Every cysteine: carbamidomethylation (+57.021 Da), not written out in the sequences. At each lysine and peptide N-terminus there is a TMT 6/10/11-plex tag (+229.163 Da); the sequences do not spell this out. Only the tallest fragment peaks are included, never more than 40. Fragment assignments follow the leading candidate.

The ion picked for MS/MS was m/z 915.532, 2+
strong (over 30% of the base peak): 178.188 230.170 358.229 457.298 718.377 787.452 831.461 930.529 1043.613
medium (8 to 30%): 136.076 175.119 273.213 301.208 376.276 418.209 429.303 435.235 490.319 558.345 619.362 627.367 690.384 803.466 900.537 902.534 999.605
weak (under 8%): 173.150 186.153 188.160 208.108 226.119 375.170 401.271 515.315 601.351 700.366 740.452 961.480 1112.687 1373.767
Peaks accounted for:
mz,ion
376.276,y1
490.319,y2
619.362,y3
787.452,y5
900.537,y6
999.605,y7
1112.687,y8
1373.767,y10
301.208,b1
358.229,b2
457.298,b3
558.345,b4
718.377,b5
831.461,b6
930.529,b7
1043.613,b8
601.351,y3-H2O
700.366,b5-H2O
273.213,a1
429.303,a3
690.384,a5
803.466,a6
902.534,a7
375.170,TCI internal
230.170,tag ion
Call: AGVTCIVLPAENK, 99%
Modifications: only the fixed ones
Chemical formula: C75[13C]8H142N18[15N]2O23S
Calculated mass: 1829.0487 Da
Explained intensity: 84%
Bonds covered: 11 of 12
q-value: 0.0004
Neutral mass: 1829.049 Da
Order not fixed by the main ion series: P9-A10

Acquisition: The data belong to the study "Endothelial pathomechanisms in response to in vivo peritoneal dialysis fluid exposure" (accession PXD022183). Taxon: Homo sapiens. enzyme=trypsin. Instrument: Q Exactive (fragmentation by HCD).